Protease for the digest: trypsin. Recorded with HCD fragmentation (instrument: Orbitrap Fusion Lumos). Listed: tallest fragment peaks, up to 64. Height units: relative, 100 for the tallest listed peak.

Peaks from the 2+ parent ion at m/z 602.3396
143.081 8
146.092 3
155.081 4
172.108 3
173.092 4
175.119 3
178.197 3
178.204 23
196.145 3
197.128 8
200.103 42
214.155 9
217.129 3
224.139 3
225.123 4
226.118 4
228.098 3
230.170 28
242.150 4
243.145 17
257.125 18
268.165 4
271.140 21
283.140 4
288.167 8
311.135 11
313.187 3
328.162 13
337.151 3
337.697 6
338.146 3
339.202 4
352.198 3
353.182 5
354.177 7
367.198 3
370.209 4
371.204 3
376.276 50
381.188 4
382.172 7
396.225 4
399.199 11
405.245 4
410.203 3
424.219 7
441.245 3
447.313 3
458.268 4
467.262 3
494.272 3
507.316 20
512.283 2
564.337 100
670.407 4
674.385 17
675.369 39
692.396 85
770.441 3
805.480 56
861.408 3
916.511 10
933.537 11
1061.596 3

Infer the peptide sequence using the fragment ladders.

The uncharged mass of the precursor at m/z 602.3396 (2+) is 1202.665 Da.

y ladder, read from the C-terminal end, beginning with water plus a proton (19.018):
y1 376.276: +357.258 = K(+229.16)
y2 507.316: +131.040 = M
y3 564.337: +57.021 = G
y4 692.396: +128.059 = Q
y5 805.480: +113.084 = L/I
y6 933.537: +128.057 = Q
y 1061.596: +128.059 = a mass that would fit Q, or A + G
From the final y ion to the whole peptide (MH+): 142.08 = possibly A + A

b ladder as read from the N-terminus, with a proton (1.007) as the base:
b2 143.081: +142.074 = possibly A + A
b3 200.103: +57.022 = G
b4 271.140: +71.037 = A
b5 399.199: +128.059 = Q
b6 512.283: +113.084 = L/I

Combined: (142.074 Da)GAQLQGMK(+229.16). These steps give only the mass of each gap. Each L may be isoleucine.

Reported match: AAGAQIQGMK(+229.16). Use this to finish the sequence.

142.074 Da is AA, whose residues add up to 142.074.
Total: 1202.664 Da calculated, 1202.665 Da from the precursor.

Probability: 99%
Peak identities:
ion	m/z
b2	143.081
a3	172.108
b3	200.103
int. QI-CO	214.155
tag ion	230.170
int. QI	242.150
a4	243.145
int. GAQ	257.125
b4	271.140
int. AQI	313.187
int. AGAQ	328.162
int. QIQ	370.209
a5	371.204
y1	376.276
b5-H2O	381.188
b5-NH3	382.172
b5	399.199
int. AQIQ	441.245
b6-H2O	494.272
y2	507.316
b6	512.283
y3	564.337
y4-H2O	674.385
y4-NH3	675.369
y4	692.396
y5	805.480
y6-NH3	916.511
y6	933.537
y8	1061.596